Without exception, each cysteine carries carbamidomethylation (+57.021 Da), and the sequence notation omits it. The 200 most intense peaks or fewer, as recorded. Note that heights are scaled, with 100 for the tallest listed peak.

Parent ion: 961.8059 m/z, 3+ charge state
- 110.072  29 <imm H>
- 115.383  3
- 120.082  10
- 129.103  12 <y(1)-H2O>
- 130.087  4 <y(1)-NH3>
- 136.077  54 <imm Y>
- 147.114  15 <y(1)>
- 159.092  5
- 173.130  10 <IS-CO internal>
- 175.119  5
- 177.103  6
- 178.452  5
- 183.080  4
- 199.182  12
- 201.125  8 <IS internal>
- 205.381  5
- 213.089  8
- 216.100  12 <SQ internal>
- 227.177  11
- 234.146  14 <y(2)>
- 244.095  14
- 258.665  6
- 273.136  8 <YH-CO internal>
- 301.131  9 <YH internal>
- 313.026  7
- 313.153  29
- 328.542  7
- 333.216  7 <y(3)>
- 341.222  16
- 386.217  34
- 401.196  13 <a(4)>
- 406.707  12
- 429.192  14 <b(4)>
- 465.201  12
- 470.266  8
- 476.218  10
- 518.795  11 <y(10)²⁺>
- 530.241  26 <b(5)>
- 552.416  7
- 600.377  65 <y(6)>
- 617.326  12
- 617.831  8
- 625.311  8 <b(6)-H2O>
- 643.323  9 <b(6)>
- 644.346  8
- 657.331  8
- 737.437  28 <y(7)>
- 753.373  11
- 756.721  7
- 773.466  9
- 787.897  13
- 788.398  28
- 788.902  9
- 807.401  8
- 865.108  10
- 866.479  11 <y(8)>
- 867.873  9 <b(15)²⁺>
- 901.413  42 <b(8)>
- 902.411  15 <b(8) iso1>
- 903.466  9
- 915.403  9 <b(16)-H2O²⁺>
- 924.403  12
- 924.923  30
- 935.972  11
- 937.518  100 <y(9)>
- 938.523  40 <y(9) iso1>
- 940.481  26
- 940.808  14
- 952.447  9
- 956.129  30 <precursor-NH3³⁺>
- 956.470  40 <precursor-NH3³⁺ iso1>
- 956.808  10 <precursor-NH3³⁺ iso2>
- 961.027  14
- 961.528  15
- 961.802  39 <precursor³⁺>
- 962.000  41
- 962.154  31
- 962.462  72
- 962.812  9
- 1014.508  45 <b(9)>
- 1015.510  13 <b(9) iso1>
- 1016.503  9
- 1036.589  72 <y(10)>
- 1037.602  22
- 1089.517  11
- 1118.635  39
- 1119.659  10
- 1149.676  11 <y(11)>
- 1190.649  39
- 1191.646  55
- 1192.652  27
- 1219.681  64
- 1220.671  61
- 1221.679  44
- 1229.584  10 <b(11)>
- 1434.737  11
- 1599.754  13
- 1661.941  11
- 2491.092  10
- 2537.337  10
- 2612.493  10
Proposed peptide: GAYHTLEEISQEM(ox)DNLVAEHPGLVSK, high, 99%
Mods: oxidation on M13 | Theoretical neutral mass: 2882.3756 Da | Share of listed intensity explained: 43% | From protein: Carboxypeptidase A2 (CPA2, P48052) | Residues: 121-146 | Residues the ladder does not order: G1-H4, S10-Q11, E12-N15, P21-L23

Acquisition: Organism: Homo sapiens. The peptide ions were fragmented by HCD.